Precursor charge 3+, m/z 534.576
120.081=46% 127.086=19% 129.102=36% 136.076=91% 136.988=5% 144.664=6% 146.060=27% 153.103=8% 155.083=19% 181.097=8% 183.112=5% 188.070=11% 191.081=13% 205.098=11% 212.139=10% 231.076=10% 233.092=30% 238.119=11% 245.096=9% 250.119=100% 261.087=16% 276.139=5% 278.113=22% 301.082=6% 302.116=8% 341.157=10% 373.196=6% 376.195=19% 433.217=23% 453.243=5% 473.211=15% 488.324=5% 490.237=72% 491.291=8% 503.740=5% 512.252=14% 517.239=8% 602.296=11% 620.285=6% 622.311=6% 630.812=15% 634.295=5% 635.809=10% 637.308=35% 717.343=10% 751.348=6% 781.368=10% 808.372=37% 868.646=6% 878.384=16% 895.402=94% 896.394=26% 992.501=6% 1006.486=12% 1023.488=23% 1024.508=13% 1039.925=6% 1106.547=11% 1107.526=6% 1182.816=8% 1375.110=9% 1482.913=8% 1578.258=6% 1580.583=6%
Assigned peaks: 250.119 = a2; 895.402 = y9; 136.076 = imm(Y); 490.237 = y5; 120.081 = imm(F); 808.372 = y8; 637.308 = y6; 1023.488 = y10; 433.217 = y4; 278.113 = b2; 127.086 = int GP-28; 376.195 = y3; 155.083 = int GP; 261.087 = b2-17; 878.384 = y9-17; 473.211 = y5-17; 512.252 = y10^2; 602.296 = y12-64^2; 205.098 = int FG; 245.096 = int PM[Oxidation]; 302.116 = int GPM[Oxidation]; 620.285 = y6-17; 751.348 = y7; 634.295 = y12^2; 276.139 = int M[Oxidation]K; 503.740 = y10-17^2
Call: NYGPM[Oxidation]KSGNFGGSRN
Chance of being right: 0.98
Molecular formula: C66H100N22O23S
Calculated mass: 1600.7052 Da
Intensity explained: 65%
Protein match: Heterogeneous nuclear ribonucleoproteins A2/B1 (HNRNPA2B1, P22626)
Taxon: Homo sapiens
Precursor neutral mass: 1600.706 Da

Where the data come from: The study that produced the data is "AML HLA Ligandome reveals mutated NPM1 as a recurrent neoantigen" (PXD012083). Species sampled: Homo sapiens. Experimental condition: material: peripheral blood mononuclear cells; clinical group: acute myeloid leukemia; extract: HLA-bound peptides (immunoprecipitation). The peptides were not produced by a protease digestion step. The experiment used HCD for fragmentation.